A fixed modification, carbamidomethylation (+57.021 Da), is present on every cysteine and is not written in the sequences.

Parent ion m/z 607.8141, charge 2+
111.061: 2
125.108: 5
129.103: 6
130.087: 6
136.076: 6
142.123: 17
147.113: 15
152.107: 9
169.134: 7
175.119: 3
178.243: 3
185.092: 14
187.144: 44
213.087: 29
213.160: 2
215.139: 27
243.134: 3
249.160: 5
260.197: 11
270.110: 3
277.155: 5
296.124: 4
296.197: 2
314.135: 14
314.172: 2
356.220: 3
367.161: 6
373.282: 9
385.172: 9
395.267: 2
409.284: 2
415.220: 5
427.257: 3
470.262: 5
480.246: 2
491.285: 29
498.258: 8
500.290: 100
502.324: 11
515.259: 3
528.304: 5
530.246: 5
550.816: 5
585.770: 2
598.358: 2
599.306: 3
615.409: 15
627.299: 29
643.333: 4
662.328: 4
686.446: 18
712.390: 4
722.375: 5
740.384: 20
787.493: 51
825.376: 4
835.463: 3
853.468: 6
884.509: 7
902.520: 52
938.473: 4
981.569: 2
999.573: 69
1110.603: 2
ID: IYLYFGAPDR
Probability: 0.90
Other possibilities: n/a
Modified residues: none
Elemental formula: C59H83N13O15
Calculated monoisotopic mass: 1213.6132 Da
Explained intensity: 4%
Bonds covered: 4 of 9
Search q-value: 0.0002
Protein match: FAD dependent oxidoreductase (Moth_2310, Q2RG42)
Location: 107-116
Taxon: Moorella thermoacetica
Interpreted peaks:
| m/z | ion |
|---|---|
| 136.076 | imm(Y) |
| 175.119 | y(1) |
| 249.160 | a(2) |
| 277.155 | b(2) |
| 515.259 | y(5) |
| 599.306 | precursor-NH3++ |
| 662.328 | y(6) |
| 938.473 | y(8) |
Looks chimeric with: LTPDTALEILK (2+, m/z 607.36): y(1) 147.113, b(2) 215.139, y(2) 260.197, y(3) 373.282, y(4) 502.324, y(5) 615.409, y(6) 686.446, b(7) 712.390, y(7) 787.493, y(8) 902.520, y(9) 999.573

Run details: Source species: Moorella thermoacetica ATCC 39073. Experimental condition: strain: ATCC 39073. Proteolysis was carried out with trypsin. The spectra come from Orbitrap Fusion Lumos, and fragmentation was by HCD.